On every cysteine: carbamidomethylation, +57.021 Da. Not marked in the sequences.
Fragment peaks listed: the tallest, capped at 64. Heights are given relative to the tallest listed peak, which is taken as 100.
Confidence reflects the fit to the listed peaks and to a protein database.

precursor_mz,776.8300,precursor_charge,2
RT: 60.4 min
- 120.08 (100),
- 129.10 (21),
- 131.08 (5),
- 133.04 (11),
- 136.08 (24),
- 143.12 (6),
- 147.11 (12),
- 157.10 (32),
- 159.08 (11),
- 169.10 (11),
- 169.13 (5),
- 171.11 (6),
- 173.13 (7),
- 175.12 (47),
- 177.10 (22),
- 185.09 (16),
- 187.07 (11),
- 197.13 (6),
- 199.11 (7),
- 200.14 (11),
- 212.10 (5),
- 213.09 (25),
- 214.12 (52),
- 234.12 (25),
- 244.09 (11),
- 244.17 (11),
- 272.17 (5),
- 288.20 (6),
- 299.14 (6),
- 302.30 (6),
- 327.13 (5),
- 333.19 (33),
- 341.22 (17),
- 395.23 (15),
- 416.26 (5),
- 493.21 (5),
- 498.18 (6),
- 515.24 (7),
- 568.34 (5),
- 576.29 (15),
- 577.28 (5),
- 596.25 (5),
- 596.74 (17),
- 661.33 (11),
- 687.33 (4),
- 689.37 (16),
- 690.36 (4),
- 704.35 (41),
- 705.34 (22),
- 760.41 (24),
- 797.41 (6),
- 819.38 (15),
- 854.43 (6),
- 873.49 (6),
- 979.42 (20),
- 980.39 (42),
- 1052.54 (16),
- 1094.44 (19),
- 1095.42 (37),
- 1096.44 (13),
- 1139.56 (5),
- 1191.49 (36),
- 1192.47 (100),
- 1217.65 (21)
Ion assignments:
y1: 175.12
y2: 288.20
y3: 416.26
y4: 576.29
y5: 704.35
y6: 819.38
y7: 979.42
y8: 1094.44
y9: 1191.49
y9^2: 596.25
b2: 157.10
b3: 214.12
y5-17: 687.33
a2: 129.10
F immonium: 120.08
C(cam) immonium: 133.04
y9^2 13C: 596.74
Match: VGGFPDCDQCQLR via the M+1 peak - 45% or VGGFPDCDQ(deam)CQLR - 10%

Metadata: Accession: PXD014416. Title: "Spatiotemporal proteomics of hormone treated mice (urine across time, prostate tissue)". The sample analysed here came from Mus musculus. The sample: material: prostate; treatment: untreated; time: 8 weeks. Digestion protease: trypsin. Fragmentation was carried out by HCD, with Q Exactive as the instrument.